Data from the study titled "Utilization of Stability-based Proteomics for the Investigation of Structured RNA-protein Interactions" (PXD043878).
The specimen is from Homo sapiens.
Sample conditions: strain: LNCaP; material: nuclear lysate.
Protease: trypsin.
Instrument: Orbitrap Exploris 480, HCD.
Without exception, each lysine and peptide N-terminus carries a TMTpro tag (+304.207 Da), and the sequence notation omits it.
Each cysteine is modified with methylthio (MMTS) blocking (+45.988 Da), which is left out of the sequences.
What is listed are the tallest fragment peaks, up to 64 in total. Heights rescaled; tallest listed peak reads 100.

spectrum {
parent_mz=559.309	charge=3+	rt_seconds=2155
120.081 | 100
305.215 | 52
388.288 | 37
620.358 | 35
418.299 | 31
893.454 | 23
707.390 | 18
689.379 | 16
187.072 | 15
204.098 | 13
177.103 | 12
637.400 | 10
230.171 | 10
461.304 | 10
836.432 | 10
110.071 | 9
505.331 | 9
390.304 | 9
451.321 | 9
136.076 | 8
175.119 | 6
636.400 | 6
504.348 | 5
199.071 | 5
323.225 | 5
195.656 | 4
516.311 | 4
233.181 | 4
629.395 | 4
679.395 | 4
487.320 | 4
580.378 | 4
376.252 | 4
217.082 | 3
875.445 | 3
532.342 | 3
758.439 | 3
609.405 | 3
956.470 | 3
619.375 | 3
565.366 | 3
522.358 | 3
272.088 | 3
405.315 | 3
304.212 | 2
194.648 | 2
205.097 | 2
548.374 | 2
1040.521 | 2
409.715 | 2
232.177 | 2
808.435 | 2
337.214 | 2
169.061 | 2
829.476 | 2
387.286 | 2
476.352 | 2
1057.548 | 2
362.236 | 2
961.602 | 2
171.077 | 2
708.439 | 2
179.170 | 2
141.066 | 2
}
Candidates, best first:
1. ISDSEGFKAN [99%]
Elemental formula: C61[13C]14H120N14[15N]4O24; Explained intensity: 71%; Protein: Splicing factor, proline- and glutamine-rich (SFPQ, P23246); Position in protein: 272-281; Organism: Homo sapiens; Measured neutral mass: 1674.905 Da; Order taken from the database: A9-N10
Explained peaks: 120.081 is Imm-F; 305.215 is cleaved tag; 620.358 is b3; 418.299 is b1; 893.454 is b6; 707.390 is b4; 689.379 is b4-H2O; 187.072 is y2-NH3; 204.098 is y2; 177.103 is int GF-CO; 637.400 is int GFK; 836.432 is b5; 505.331 is b2; 390.304 is a1; 636.400 is y3; 504.348 is int KA; 199.071 is int SE-H2O; 679.395 is a4; 487.320 is b2-H2O; 580.378 is int FK; 217.082 is int SE; 875.445 is b6-H2O; 619.375 is y3-NH3; 205.097 is int GF; 1040.521 is b7; 808.435 is a5; 476.352 is int KA-CO; 708.439 is int GFKA